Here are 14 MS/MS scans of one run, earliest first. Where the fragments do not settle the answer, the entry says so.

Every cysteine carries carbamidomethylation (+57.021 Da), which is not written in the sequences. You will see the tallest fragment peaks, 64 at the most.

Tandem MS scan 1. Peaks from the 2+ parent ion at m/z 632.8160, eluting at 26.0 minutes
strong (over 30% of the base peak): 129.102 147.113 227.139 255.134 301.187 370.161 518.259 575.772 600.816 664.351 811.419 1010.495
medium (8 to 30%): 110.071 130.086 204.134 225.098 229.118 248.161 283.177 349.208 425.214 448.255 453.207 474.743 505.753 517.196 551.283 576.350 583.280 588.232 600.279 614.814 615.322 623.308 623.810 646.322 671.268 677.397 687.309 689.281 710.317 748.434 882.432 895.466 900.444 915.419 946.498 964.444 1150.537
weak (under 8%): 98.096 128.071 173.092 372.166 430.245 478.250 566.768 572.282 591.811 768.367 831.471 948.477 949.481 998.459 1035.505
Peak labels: 98.096 is a1; 129.102 is y1-H2O; 130.086 is y1-NH3; 147.113 is y1; 173.092 is int. AT; 204.134 is y2; 227.139 is a2; 255.134 is b2; 283.177 is y3-H2O; 301.187 is y3; 370.161 is b3; 430.245 is y4-H2O; 448.255 is y4; 505.753 is y9(2+); 517.196 is b4; 576.350 is y5; 588.232 is b5; 600.816 is parent-CH4SO(2+); 623.810 is parent-H2O(2+); 671.268 is b6-H2O; 677.397 is y6; 689.281 is b6; 748.434 is y7; 831.471 is y8-CH4SO; 895.466 is y8; 900.444 is b8-CH4SO; 946.498 is y9-CH4SO; 964.444 is b8; 1010.495 is y9
Leading candidate: [Delta:H(2)C(2)]-VEDM[Oxidation]ATKFPGK
Est. probability: 75%
Alternatives: none of these (25%)
Likely co-fragmented peptide: IDSHFSVETTK [z=2] - 229.118 is b2; 248.161 is y2; 349.208 is y3; 453.207 is b4; 478.250 is y4; 600.279 is b5; 664.351 is y6; 687.309 is b6; 811.419 is y7; 915.419 is b8; 948.477 is y8; 1035.505 is y9; 1150.537 is y10

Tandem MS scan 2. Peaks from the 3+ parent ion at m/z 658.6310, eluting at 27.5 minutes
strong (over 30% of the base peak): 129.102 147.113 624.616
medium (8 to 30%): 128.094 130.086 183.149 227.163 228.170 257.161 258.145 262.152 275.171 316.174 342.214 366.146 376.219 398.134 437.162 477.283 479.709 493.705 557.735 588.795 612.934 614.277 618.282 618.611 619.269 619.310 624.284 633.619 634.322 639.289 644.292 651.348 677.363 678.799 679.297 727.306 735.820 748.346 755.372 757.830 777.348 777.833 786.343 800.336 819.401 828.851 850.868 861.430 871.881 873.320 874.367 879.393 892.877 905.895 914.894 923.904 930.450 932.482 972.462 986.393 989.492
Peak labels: 129.102 is y1-H2O; 130.086 is y1-NH3; 147.113 is y1; 257.161 is y2-H2O; 258.145 is b3; 275.171 is y2; 493.705 is y9-H2O(2+); 777.348 is y14(2+)
Leading candidate: IGSYDVSFTN[Deamidated]YGSYSGQK
Est. probability: 50%
Alternatives: none of these (50%)

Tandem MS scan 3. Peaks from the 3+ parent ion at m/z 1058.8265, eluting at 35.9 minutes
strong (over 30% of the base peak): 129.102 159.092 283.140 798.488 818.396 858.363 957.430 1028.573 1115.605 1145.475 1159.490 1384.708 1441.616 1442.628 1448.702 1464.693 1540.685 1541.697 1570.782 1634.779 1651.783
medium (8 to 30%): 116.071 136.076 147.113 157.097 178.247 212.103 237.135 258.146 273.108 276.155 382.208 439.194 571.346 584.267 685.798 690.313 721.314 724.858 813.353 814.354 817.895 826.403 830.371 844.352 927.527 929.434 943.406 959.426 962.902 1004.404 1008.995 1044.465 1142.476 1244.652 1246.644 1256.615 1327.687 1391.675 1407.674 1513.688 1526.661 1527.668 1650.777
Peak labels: 129.102 is a2; 136.076 is imm(Y); 147.113 is y1; 157.097 is b2; 159.092 is imm(W); 212.103 is int. PN; 237.135 is int. HV; 258.146 is y2-H2O; 273.108 is int. E[Methyl]E; 276.155 is y2; 283.140 is int. PNA; 382.208 is int. PNAV; 439.194 is int. HVSD; 571.346 is y5; 685.798 is b12(2+); 724.858 is y13(2+); 798.488 is y7; 817.895 is y14(2+); 818.396 is y14(2+) 13C; 830.371 is a7; 858.363 is b7; 927.527 is y8; 929.434 is a8; 957.430 is b8; 1028.573 is y9; 1044.465 is b9; 1115.605 is y10; 1159.490 is b10; 1244.652 is y11; 1327.687 is y12-CH4SO; 1384.708 is y13-CH4SO; 1391.675 is y12; 1441.616 is b13; 1442.628 is b13 13C; 1448.702 is y13; 1540.685 is b14; 1541.697 is b14 13C; 1570.782 is y14-CH4SO; 1634.779 is y14
Leading candidate: GVE[Methyl]EEYHVSDPNAVWGM[Oxidation]ESTEARPVVEK
Est. probability: 25%
Alternatives: GVEE[Methyl]EYHVSDPNAVWGM[Oxidation]ESTEARPVVEK (25%); GVEEE[Methyl]YHVSDPNAVWGM[Oxidation]ESTEARPVVEK (25%); none of these (25%)

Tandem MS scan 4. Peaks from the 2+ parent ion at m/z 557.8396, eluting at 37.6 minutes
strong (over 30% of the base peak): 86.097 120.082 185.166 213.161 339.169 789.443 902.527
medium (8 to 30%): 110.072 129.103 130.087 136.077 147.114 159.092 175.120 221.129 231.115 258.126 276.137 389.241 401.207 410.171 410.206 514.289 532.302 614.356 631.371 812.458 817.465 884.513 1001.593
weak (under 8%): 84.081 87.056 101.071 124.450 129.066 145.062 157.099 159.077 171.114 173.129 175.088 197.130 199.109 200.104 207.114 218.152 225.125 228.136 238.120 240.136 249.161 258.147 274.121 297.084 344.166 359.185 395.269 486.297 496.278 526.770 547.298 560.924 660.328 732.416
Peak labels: 84.081 is imm(K-NH3); 86.097 is imm(L/I); 129.103 is y1-H2O; 130.087 is y1-NH3; 147.114 is y1; 159.077 is int. GT; 171.114 is int. LG; 185.166 is a2; 213.161 is b2; 258.147 is y2-H2O; 389.241 is y3; 401.207 is int. GTVE[Methyl]; 514.289 is y4-H2O; 532.302 is y4; 631.371 is y5; 732.416 is y6; 789.443 is y7; 884.513 is y8-H2O; 902.527 is y8; 1001.593 is y9
Leading candidate: IVLGTVE[Methyl]IEK
Est. probability: 90%

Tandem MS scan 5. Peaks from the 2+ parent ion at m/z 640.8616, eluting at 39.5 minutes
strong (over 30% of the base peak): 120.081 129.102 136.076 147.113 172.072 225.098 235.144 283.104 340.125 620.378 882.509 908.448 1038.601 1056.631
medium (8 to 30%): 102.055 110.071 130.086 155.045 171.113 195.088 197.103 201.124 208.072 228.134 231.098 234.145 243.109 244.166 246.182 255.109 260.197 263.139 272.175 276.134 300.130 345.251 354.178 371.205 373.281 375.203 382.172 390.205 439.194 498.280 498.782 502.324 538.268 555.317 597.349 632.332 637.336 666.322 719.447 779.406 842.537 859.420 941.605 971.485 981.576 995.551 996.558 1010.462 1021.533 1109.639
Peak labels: 102.055 is imm(E); 110.071 is imm(H); 129.102 is y1-H2O; 130.086 is y1-NH3; 147.113 is y1; 197.103 is a2; 225.098 is b2; 260.197 is y2; 340.125 is b3; 373.281 is y3; 390.205 is b7(2+); 439.194 is b4; 502.324 is y4; 597.349 is y10(2+); 666.322 is b6; 779.406 is b7; 842.537 is y7; 908.448 is b8; 941.605 is y8; 1021.533 is b9; 1056.631 is y9
Leading candidate: SHDVNIIELIK
Est. probability: 99%

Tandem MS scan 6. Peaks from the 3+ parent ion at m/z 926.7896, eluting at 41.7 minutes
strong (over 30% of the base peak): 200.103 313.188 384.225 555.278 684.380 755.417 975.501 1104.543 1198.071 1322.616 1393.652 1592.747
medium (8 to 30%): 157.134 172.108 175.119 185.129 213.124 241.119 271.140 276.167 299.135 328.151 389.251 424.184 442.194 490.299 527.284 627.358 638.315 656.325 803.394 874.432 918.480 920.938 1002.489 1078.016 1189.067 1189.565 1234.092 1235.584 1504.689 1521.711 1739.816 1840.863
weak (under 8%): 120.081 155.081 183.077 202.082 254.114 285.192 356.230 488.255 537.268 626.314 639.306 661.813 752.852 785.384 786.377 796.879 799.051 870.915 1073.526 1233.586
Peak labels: 120.081 is imm(F); 157.134 is a2; 172.108 is int. AQ-CO; 175.119 is y1; 185.129 is b2; 200.103 is int. AQ; 202.082 is int. SN; 213.124 is int. PE[Methyl]-CO; 241.119 is int. PE[Methyl]; 271.140 is int. AQA; 276.167 is y2; 285.192 is a3; 313.188 is b3; 328.151 is int. PE[Methyl]S; 356.230 is a4; 384.225 is b4; 389.251 is y3; 442.194 is int. PE[Methyl]SN; 488.255 is y9(2+); 490.299 is y4; 555.278 is int. PE[Methyl]SNI; 627.358 is y5; 656.325 is int. PE[Methyl]SNIT; 661.813 is y12(2+); 684.380 is y6; 752.852 is y14-NH3(2+); 755.417 is y7; 796.879 is y15(2+); 918.480 is y8; 920.938 is y17(2+); 975.501 is y9; 1078.016 is y20(2+); 1104.543 is y10; 1189.067 is y22-H2O(2+); 1189.565 is y22-NH3(2+); 1198.071 is y22(2+); 1233.586 is y23(2+); 1234.092 is y23(2+) 13C; 1235.584 is y11; 1322.616 is y12; 1393.652 is y13; 1504.689 is y14-NH3; 1521.711 is y14; 1592.747 is y15; 1739.816 is y16; 1840.863 is y17
Leading candidate: IAQAPE[Methyl]SNITFAQASMEGYAGHTLTR
Est. probability: 85%
Alternatives: none of these (15%)

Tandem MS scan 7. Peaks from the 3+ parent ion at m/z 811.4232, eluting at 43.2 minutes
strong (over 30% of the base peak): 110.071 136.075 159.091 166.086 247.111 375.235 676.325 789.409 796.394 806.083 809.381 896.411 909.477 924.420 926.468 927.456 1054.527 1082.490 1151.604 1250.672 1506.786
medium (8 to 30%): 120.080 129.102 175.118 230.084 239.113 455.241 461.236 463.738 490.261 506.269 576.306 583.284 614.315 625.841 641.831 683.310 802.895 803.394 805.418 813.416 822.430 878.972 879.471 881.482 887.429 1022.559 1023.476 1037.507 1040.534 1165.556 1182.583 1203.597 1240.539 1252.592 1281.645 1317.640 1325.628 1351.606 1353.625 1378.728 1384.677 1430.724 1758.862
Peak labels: 110.071 is imm(H); 175.118 is y1; 375.235 is y3; 455.241 is b8(2+); 463.738 is y8(2+); 490.261 is y4; 576.306 is b10(2+); 583.284 is y10-NH3(2+); 625.841 is b11(2+); 676.325 is y6; 683.310 is b6; 789.409 is y7; 796.394 is b7; 805.418 is parent-H2O(3+); 813.416 is b14-H2O(2+); 822.430 is b14(2+); 878.972 is b15(2+); 879.471 is b15(2+) 13C; 881.482 is a8; 909.477 is b8; 926.468 is y8; 1022.559 is b9; 1037.507 is y9-NH3; 1054.527 is y9; 1151.604 is b10; 1165.556 is y10-NH3; 1182.583 is y10; 1250.672 is b11; 1281.645 is y11; 1378.728 is b12; 1506.786 is b13
Leading candidate: RPNGE[Methyl]DLIIEVQQHIGEDTVR
Est. probability: 65%
Alternatives: RPNGED[Methyl]LIIEVQQHIGEDTVR (20%); none of these (15%)

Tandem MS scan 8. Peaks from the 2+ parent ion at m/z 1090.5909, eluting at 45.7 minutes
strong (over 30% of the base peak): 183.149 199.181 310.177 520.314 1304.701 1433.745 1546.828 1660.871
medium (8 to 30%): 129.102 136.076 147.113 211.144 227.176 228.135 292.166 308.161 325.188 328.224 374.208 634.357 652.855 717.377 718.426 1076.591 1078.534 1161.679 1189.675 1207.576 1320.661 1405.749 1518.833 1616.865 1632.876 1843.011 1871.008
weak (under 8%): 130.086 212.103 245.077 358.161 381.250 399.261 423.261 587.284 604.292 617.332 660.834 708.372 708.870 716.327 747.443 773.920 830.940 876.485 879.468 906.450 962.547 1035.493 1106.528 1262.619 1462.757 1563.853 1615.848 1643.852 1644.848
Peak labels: no assignments
Leading candidate: unassigned

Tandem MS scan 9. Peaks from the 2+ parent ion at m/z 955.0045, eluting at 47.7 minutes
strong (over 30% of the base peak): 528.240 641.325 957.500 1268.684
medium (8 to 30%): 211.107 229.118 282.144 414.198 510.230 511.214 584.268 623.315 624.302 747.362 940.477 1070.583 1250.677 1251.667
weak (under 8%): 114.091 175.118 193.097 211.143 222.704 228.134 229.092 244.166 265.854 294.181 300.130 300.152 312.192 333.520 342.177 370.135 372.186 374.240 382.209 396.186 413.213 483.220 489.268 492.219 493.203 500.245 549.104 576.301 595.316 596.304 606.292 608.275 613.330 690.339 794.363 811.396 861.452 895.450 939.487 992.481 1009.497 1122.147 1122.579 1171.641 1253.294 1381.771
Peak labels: 114.091 is a1; 211.107 is b2-H2O; 211.143 is int. LP; 228.134 is int. NL; 229.092 is int. NN; 229.118 is b2; 282.144 is b3-H2O; 294.181 is int. LPT-H2O; 300.130 is int. ANN; 300.152 is b3; 312.192 is int. LPT; 342.177 is int. NNL; 372.186 is int. IGNS; 374.240 is y3; 382.209 is int. PIGN; 396.186 is b4-H2O; 413.213 is int. ANNL; 414.198 is b4; 489.268 is y4; 500.245 is a5; 510.230 is b5-H2O; 511.214 is b5-NH3; 528.240 is b5; 576.301 is y5; 584.268 is int. PIGNSD; 613.330 is a6; 623.315 is b6-H2O; 624.302 is b6-NH3; 641.325 is b6; 690.339 is y6; 747.362 is y7; 939.487 is y9-H2O; 940.477 is y9-NH3; 957.500 is y9; 1070.583 is y10; 1171.641 is y11; 1250.677 is y12-H2O; 1251.667 is y12-NH3; 1268.684 is y12; 1381.771 is y13
Leading candidate: [Acetyl]-VSANNLPTLPIGNSDNLK
Est. probability: 60%
Alternatives: none of these (40%)

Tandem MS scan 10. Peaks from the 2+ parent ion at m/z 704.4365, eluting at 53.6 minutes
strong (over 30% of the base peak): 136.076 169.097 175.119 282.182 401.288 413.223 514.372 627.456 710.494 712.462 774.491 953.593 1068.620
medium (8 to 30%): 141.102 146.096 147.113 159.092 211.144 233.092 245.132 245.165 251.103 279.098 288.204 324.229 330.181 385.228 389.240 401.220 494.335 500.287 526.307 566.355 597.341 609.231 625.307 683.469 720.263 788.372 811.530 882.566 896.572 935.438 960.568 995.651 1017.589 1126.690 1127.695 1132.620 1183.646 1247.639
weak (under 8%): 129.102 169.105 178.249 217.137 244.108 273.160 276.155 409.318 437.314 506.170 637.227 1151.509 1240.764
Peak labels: 129.102 is y1-H2O; 141.102 is a2; 147.113 is y1; 169.097 is b2; 276.155 is y2; 282.182 is b3; 324.229 is int. PLI; 385.228 is a4; 389.240 is y3; 413.223 is b4; 437.314 is int. PLII; 526.307 is b5; 566.355 is int. PLIIE; 597.341 is b6; 712.462 is y6; 811.530 is y7; 882.566 is y8; 995.651 is y9; 1126.690 is y10; 1127.695 is y10 13C
Leading candidate: PALMIAVPLIIEK
Est. probability: 99%

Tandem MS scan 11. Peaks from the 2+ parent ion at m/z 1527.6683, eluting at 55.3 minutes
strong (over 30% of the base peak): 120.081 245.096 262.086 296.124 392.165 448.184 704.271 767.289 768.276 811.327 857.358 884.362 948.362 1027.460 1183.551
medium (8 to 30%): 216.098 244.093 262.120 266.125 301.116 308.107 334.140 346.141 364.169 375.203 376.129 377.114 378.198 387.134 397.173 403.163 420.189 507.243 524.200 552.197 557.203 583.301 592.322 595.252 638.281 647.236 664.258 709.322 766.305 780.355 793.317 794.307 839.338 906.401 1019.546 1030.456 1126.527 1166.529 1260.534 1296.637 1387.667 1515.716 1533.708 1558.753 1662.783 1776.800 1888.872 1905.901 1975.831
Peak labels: 120.081 is imm(F); 296.124 is y2; 301.116 is int. GEN; 334.140 is int. FGE; 346.141 is b3-H2O; 375.203 is int. NFI; 376.129 is int. CTN; 392.165 is int. PM[Oxidation]F; 397.173 is y3; 403.163 is b4-H2O; 448.184 is int. FGEN; 552.197 is int. PM[Oxidation]FC; 557.203 is y4; 647.236 is b6-NH3; 664.258 is b6; 704.271 is y5; 767.289 is int. PM[Oxidation]FCTN; 793.317 is b7-H2O; 794.307 is b7-NH3; 811.327 is b7; 884.362 is y7-CH4SO; 906.401 is b8-H2O; 948.362 is y7; 1387.667 is b13; 1515.716 is b14; 1662.783 is b15
Leading candidate: DTFGENFIGVGIHQFNQSDPM[Oxidation]FCTNY
Est. probability: 85%
Alternatives: none of these (15%)

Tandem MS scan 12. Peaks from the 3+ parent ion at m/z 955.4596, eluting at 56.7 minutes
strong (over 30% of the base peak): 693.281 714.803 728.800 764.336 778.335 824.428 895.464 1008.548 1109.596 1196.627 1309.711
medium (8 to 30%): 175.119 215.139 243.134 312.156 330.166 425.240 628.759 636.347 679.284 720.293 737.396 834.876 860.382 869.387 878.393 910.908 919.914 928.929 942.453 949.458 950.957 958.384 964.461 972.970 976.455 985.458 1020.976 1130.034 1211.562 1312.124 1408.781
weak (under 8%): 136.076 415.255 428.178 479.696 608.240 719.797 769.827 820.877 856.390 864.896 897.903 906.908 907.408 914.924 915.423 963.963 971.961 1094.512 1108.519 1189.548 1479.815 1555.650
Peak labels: 136.076 is imm(Y); 175.119 is y1; 215.139 is a2; 243.134 is b2; 312.156 is b3-H2O; 330.166 is b3; 415.255 is int. LSTL; 425.240 is b4-H2O; 428.178 is int. PSNE; 636.347 is y5; 737.396 is y6; 824.428 is y7; 895.464 is y8; 949.458 is parent-H2O(3+); 958.384 is b8; 1008.548 is y9; 1094.512 is y20(2+); 1109.596 is y10; 1130.034 is y21(2+); 1196.627 is y11; 1211.562 is y22(2+); 1309.711 is y12; 1408.781 is y13; 1479.815 is y14; 1555.650 is b14
Leading candidate: LESIYAQDPSNEAVLSTLASTYNALR with a calcium ion in place of two protons (+37.947 Da); the site is not settled
Est. probability: 90%

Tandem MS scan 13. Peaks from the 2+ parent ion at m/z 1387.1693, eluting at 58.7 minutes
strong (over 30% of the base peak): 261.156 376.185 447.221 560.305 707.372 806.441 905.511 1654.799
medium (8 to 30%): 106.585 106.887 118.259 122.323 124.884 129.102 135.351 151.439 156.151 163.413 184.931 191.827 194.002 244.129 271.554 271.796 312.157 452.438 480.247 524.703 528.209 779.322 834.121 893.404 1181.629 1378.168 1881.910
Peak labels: 129.102 is y1-H2O; 244.129 is y2-NH3; 261.156 is y2; 376.185 is y3; 447.221 is y4; 560.305 is y5; 707.372 is y6; 779.322 is b8; 806.441 is y7; 905.511 is y8; 1181.629 is y10; 1378.168 is parent-H2O(2+); 1654.799 is y15; 1881.910 is y17
Leading candidate: GGSLEM[Oxidation]TSLNLADASEFEVVFLADNK
Est. probability: 90%

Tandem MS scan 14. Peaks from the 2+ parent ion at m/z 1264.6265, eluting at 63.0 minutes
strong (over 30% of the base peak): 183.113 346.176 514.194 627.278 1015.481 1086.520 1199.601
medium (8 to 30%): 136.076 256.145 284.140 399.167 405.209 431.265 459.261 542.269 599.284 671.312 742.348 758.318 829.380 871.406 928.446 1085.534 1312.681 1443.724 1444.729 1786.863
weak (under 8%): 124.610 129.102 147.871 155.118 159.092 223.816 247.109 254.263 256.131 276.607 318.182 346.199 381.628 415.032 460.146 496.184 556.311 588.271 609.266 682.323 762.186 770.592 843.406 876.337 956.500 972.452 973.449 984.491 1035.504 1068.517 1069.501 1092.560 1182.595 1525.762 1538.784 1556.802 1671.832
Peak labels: 129.102 is y1-H2O; 136.076 is imm(Y); 155.118 is a2; 159.092 is imm(W); 183.113 is b2; 256.145 is int. PW-CO; 284.140 is int. PW; 318.182 is a3; 346.176 is b3; 399.167 is int. PWD; 405.209 is y4; 431.265 is a4; 459.261 is b4; 514.194 is int. PWDD; 542.269 is y5; 556.311 is b5; 627.278 is int. PWDDI; 671.312 is y6; 742.348 is y7; 758.318 is int. PWDDIM; 829.380 is y8; 928.446 is y9; 972.452 is b8; 973.449 is b8 13C; 1015.481 is y10; 1035.504 is y19(2+); 1068.517 is y11-H2O; 1069.501 is y11-NH3; 1085.534 is b9; 1086.520 is y11; 1199.601 is y12; 1312.681 is y13; 1443.724 is y14; 1444.729 is y14 13C; 1556.802 is y15; 1671.832 is y16; 1786.863 is y17
Leading candidate: [Delta:H(2)C(2)]-VGYLPWDDIMLLASVSAEHNGSK
Est. probability: 85%
Alternatives: none of these (15%)

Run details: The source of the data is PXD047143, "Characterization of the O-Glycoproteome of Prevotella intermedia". The sample material stems from Prevotella intermedia ATCC 25611 = DSM 20706. Proteolysis: trypsin. The mass spectrometer was Orbitrap Fusion Lumos.